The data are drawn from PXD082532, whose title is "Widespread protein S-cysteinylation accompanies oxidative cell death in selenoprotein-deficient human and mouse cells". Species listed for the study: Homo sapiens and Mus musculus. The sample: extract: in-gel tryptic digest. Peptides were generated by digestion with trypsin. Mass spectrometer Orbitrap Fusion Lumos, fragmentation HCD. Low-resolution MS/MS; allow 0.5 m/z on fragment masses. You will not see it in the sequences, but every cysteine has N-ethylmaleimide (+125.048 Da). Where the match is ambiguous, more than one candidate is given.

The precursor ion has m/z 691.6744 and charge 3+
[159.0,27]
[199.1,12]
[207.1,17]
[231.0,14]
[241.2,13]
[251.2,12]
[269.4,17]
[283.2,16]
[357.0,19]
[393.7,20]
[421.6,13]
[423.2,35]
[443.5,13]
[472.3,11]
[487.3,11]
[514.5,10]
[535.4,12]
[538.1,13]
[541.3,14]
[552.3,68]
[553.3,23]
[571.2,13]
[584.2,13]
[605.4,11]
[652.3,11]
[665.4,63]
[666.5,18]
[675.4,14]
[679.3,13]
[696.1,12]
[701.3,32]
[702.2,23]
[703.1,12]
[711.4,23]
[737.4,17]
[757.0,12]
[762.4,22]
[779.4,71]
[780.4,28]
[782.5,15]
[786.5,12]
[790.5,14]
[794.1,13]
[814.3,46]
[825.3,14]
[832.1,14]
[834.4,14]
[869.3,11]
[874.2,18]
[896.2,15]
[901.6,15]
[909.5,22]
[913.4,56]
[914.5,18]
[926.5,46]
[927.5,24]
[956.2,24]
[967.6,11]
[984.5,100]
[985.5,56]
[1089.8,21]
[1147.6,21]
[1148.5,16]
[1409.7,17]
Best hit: N(+0.98)DYVHALVAYFNIEFTR (confidence 95%)
PTMs: deamidation on N1; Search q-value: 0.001; Observed mass: 2072.001 Da; Order not shown by the fragments: N1-D2, Y3-A6, F15-R17
Assigned peaks:
231.0 → b2
423.2 → y3
552.3 → y4
553.3 → y4 13C
665.4 → y5
666.5 → y5 13C
696.1 → b12-H2O^2
701.3 → b6
762.4 → y6-NH3
779.4 → y6
780.4 → y6 13C
814.3 → b7
909.5 → y7-NH3
913.4 → b8
914.5 → b8 13C
926.5 → y7
927.5 → y7 13C
984.5 → b9
985.5 → b9 13C
1147.6 → b10
1148.5 → b10 13C